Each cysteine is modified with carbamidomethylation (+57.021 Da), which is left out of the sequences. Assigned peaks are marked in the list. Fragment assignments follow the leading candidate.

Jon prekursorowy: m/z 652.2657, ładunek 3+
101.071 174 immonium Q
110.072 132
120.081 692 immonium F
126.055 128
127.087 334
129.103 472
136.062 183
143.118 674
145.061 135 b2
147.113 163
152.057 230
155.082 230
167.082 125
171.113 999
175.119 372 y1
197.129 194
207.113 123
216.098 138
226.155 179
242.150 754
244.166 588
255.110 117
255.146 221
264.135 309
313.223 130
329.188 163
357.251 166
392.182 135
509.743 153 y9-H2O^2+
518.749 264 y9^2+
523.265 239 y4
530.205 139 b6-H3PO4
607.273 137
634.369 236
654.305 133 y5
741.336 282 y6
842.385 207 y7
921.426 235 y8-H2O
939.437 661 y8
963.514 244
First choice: SGS(+79.97)QGMSFGPPTSMFNSR (50%); SGSQGMS(+79.97)FGPPTSMFNSR (30%); S(+79.97)GSQGMSFGPPTSMFNSR (20%)
The doubt is over which residue is modified.
Protein match: MIF4G domain-containing protein (NCU07868, U9WGE0); Protein positions: 1453-1470; Species: Neurospora crassa

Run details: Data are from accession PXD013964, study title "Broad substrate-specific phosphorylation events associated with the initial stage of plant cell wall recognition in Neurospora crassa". The sample was prepared from Neurospora crassa. Digestion of the proteins employed trypsin. Tandem mass spectra were obtained on Q Exactive.